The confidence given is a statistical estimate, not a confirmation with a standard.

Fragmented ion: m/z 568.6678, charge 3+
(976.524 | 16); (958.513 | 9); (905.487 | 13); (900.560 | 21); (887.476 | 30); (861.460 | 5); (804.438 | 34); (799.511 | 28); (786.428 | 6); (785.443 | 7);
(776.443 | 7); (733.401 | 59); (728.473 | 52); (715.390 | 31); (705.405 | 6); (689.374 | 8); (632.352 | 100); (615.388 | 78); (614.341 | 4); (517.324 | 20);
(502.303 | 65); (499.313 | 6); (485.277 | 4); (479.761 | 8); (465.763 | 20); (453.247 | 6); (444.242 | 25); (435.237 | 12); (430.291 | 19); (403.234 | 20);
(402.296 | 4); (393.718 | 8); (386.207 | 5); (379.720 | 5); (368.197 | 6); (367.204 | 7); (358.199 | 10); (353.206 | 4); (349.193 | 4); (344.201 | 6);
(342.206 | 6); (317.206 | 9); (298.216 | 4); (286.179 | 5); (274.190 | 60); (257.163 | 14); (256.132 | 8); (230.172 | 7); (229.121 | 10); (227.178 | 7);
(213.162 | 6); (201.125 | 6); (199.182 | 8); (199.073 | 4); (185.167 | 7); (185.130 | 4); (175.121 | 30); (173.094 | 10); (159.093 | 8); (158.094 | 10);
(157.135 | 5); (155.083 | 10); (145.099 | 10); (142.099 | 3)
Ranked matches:
1. [TMT6plex]-SLSDTATALLVEVR (prob. 99%)
Mods: a TMT 6/10/11-plex tag on the N-terminus
Monoisotopic mass: 1702.9668 Da
Precursor mass error: +8.7 ppm
Explained intensity: 84%
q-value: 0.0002
Organism: Desulfitobacterium hafniense
Precursor neutral mass: 1702.982 Da
Fragment ions:
175.121  y1 +R
274.190  y2 +V
403.234  y3 +E
502.303  y4 +V
615.388  y5 +L
728.473  y6 +L
799.511  y7 +A
900.560  y8 +T
317.206  b1 +[TMT6plex]-S
430.291  b2 +L
517.324  b3 +S
632.352  b4 +D
733.401  b5 +T
804.438  b6 +A
905.487  b7 +T
976.524  b8 +A
158.094  y1-NH3
257.163  y2-NH3
386.207  y3-NH3
485.277  y4-NH3
499.313  b3-H2O
614.341  b4-H2O
715.390  b5-H2O
786.428  b6-H2O
887.476  b7-H2O
958.513  b8-H2O
402.296  a2
705.405  a5
776.443  a6
145.099  TA-CO internal
155.083  TA-H2O internal
157.135  AL-CO internal
173.094  TA internal
185.130  AL internal
185.167  LV-CO internal
199.182  LL-CO internal
201.125  LS internal
213.162  LV internal
227.178  LL internal
229.121  VE internal
286.179  TAL internal
298.216  ALL internal
342.206  LVE internal
230.172  whole tag

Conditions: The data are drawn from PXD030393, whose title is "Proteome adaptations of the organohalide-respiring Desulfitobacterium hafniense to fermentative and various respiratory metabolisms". The sample derives from Desulfitobacterium hafniense DCB-2. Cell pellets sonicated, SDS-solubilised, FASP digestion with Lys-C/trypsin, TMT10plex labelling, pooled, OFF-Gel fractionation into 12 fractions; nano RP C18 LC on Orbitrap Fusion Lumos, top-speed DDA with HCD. The sample: strain: DCB-2; material: cells; extract: OFF-Gel peptide fraction; fraction: 01. Proteolysis was carried out with trypsin. The peptide ions were fragmented by HCD; the mass spectrometer was Orbitrap Fusion Lumos.